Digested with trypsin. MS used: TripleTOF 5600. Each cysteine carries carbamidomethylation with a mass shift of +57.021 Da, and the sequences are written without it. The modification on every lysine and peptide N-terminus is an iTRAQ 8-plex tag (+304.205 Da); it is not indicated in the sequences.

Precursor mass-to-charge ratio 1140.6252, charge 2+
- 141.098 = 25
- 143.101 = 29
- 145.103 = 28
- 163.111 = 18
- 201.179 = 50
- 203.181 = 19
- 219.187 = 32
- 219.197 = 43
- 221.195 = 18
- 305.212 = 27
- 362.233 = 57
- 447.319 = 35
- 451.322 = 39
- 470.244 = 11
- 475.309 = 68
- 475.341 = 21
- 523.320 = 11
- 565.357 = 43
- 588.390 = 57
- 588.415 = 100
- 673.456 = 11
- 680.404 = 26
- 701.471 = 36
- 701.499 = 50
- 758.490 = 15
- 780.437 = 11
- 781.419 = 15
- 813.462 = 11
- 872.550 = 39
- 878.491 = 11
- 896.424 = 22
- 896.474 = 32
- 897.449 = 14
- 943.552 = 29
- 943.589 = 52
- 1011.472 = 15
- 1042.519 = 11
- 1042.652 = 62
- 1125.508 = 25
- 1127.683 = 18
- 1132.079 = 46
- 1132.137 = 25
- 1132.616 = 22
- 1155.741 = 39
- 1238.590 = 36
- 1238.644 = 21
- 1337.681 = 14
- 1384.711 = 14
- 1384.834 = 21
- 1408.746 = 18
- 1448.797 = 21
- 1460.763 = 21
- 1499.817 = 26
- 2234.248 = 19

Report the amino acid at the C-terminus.
K, that is, lysine.

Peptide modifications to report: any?
No reportable modification.

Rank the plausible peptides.
GILIGNAVINDDTDNK
Reliability: 0.99
Close rivals: none

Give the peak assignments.
mz,ion
475.309,b(2)
1042.652,b(8)
588.390,b(3)
362.233,b(1)
943.589,b(7)
701.499,b(4)
565.357,y(2)
1155.741,b(9)
451.322,y(1)
872.550,b(6)
1238.590,y(8)
447.319,a(2)
896.474,y(5)
305.212,whole tag
1499.817,b(12)
680.404,y(3)
1125.508,y(7)
1132.137,p-NH3^2
1384.834,b(11)
1408.746,y(10)
758.490,b(5)
781.419,y(4)
1011.472,y(6)
1337.681,y(9)

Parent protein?
Carboxypeptidase (Ahy_A03g016013, A0A445E1T5), residues 264 to 279 (shared; other genes: 1).

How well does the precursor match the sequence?
Error in ppm: -9.8 (calculated m/z 1140.6364).